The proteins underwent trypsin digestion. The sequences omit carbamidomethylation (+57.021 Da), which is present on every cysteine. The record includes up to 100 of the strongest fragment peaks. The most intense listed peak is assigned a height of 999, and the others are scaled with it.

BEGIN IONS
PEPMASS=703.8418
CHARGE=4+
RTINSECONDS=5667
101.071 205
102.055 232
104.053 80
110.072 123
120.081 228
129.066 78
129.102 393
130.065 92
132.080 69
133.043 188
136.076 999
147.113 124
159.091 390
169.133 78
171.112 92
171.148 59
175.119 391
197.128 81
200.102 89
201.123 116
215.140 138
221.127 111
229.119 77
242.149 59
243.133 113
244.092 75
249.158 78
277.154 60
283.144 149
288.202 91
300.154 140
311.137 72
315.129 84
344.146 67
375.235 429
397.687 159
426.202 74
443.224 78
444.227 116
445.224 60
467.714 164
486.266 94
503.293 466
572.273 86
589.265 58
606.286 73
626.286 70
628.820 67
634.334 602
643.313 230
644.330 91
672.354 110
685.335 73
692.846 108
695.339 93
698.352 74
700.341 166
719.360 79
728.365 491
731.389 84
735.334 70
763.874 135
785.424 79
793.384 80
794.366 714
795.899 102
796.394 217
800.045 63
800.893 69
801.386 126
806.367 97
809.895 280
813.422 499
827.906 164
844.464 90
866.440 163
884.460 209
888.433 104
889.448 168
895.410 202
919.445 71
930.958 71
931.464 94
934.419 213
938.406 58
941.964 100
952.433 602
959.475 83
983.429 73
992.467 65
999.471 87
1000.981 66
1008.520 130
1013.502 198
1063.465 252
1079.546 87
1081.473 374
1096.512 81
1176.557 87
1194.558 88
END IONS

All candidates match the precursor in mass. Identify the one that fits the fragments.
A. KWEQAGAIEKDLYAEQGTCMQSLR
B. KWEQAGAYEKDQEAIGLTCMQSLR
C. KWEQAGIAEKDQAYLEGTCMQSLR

The peptide is KWEQAGIAEKDQAYLEGTCMQSLR (C). Series b and y, matched ions: 18 for A, 14 for B and 24 for C.

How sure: 99%
Annotation: 101.07 Q immonium, 102.06 E immonium, 104.05 M immonium, 129.07 int AG, 133.04 C(cam) immonium, 136.08 Y immonium, 159.09 W immonium, 171.11 int GI, 175.12 y1, 200.10 int QA, 201.12 int SL, 215.14 int LE-CO, 242.15 int AGI, 243.13 int LE, 244.09 int DQ, 249.16 int YL-CO, 277.15 int YL, 288.20 y2, 300.15 int LEG, 315.13 int DQA, 375.24 y3, 397.69 y6(2+), 443.22 int KDQA, 444.23 b3, 467.71 y8-H2O(2+), 486.27 y4-NH3, 503.29 y4, 589.27 y10-NH3(2+), 626.29 b5-NH3, 628.82 b11(2+), 634.33 y5, 643.31 b5, 692.85 b12(2+), 700.34 b6, 719.36 b13-H2O(2+), 728.37 b13(2+), 785.42 a7, 794.37 y6, 796.39 b7-NH3, 800.89 b14-H2O(2+), 801.39 b14-NH3(2+), 809.90 b14(2+), 813.42 b7, 866.44 b15(2+), 884.46 b8, 895.41 y7, 930.96 b16(2+), 931.46 b16(2+) 13C, 934.42 y8-H2O, 952.43 y8, 959.48 b17(2+), 1000.98 b18-H2O(2+), 1013.50 b9, 1063.47 y9-H2O, 1081.47 y9, 1176.56 y10-H2O, 1194.56 y10